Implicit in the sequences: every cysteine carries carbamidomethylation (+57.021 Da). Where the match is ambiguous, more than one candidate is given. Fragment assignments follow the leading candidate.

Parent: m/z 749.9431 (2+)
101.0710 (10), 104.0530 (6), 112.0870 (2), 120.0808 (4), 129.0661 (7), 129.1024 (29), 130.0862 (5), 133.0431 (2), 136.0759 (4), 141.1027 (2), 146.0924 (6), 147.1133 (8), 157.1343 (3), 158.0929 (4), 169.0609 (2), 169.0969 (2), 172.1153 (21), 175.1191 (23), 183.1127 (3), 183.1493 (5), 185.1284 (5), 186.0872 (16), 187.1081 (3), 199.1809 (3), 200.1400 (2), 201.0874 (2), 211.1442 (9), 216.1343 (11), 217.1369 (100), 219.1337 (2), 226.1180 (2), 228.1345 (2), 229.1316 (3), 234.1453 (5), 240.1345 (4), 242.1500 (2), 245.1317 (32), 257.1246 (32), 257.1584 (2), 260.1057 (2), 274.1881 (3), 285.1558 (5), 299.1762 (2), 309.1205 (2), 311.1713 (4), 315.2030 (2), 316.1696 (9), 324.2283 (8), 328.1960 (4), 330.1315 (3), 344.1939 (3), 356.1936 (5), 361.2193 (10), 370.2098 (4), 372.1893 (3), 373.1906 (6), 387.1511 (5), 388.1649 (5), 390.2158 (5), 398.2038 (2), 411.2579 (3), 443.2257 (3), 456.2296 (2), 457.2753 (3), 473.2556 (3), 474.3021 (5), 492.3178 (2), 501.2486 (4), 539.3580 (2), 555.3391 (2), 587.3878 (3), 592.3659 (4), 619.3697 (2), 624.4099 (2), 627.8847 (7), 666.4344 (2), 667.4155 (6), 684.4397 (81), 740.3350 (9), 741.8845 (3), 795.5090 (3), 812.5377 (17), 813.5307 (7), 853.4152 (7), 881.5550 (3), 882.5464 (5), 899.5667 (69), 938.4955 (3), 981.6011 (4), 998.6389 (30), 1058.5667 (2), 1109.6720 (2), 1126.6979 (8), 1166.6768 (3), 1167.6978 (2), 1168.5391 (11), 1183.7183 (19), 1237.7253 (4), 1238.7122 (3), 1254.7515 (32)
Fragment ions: 101.0710 imm Q; 104.0530 imm M; 112.0870 imm R-17; 129.0661 internal AG; 157.1343 internal IA-28; 158.0929 y1-17; 169.0969 internal VS-18; 175.1191 y1; 183.1493 internal PL-28; 185.1284 internal IA; 186.0872 internal GQ; 187.1081 internal VS; 200.1400 internal QV-28; 211.1442 internal PL; 216.1343 internal SK; 217.1369 a2; 228.1345 internal QV; 242.1500 internal IAG; 245.1317 b2; 257.1246 internal AGQ; 257.1584 y2-17; 274.1881 y2; 285.1558 internal GQV; 315.2030 internal VSK; 316.1696 b3; 324.2283 internal PLL; 344.1939 y3-17; 356.1936 internal AGQV; 361.2193 y3; 370.2098 internal IAGQ; 372.1893 internal GQVS; 373.1906 b4; 411.2579 internal PLLS; 457.2753 y4-17; 473.2556 a5; 474.3021 y4; 501.2486 b5; 555.3391 y10-17^2; 587.3878 y5; 592.3659 y11^2; 619.3697 y12-17^2; 627.8847 y12^2; 666.4344 y6-18; 667.4155 y6-17; 684.4397 y6; 795.5090 y7-17; 812.5377 y7; 881.5550 y8-18; 882.5464 y8-17; 899.5667 y8; 981.6011 y9-17; 998.6389 y9; 1109.6720 y10-17; 1126.6979 y10; 1183.7183 y11; 1237.7253 y12-17; 1254.7515 y12
Proposed sequence: MIAGQVSKPLLSVR, high
Monoisotopic mass: 1497.8701 Da
Precursor error: +1.0 ppm
Intensity explained: 76%
Cleavages seen: 12 of 13
Measured neutral mass: 1497.872 Da
Residues whose order the peaks leave open: M1-I2

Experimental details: Conditions of this sample: run type: standard. Fragmentation | HCD. The peptides are synthetic standards.